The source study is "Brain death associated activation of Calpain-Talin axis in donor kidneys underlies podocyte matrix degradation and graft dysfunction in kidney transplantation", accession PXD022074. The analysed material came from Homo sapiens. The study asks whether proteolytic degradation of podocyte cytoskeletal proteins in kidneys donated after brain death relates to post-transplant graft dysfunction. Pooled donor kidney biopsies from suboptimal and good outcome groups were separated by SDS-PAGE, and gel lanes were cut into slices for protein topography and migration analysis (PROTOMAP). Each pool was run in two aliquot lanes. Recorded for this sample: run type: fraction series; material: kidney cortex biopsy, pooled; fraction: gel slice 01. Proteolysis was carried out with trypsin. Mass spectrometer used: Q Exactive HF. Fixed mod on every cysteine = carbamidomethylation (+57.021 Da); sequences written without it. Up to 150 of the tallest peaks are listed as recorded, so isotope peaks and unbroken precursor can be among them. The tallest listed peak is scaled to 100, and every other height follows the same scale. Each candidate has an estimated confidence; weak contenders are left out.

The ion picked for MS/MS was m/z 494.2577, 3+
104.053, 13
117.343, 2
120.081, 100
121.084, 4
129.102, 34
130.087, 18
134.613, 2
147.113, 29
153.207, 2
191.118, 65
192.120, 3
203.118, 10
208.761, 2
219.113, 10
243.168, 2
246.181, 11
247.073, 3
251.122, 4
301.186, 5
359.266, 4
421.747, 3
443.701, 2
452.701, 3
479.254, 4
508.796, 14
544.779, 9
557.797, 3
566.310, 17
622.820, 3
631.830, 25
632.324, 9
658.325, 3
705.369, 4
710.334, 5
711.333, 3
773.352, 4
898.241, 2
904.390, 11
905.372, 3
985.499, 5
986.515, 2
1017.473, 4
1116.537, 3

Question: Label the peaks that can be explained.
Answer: y1 +K at 147.113, y2 +V at 246.181, y3 +L at 359.266, y9 2+ at 508.796, y10 2+ +D at 566.310, y11 2+ +M at 631.830, y12 2+ +F at 705.369, b2 +AF at 219.113, y1-H2O at 129.102, y1-NH3 at 130.087, y10-NH3 2+ at 557.797, y11-H2O 2+ at 622.820, a2 at 191.118, int. MD at 247.073, immonium M at 104.053, immonium F at 120.081, immonium F isotope at 121.084, a2 isotope at 192.120

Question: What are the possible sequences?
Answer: AFMDGSNRKDLVK, 99%

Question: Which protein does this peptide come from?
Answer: Low-density lipoprotein receptor-related protein 2 (LRP2, P98164), residues 541 to 553.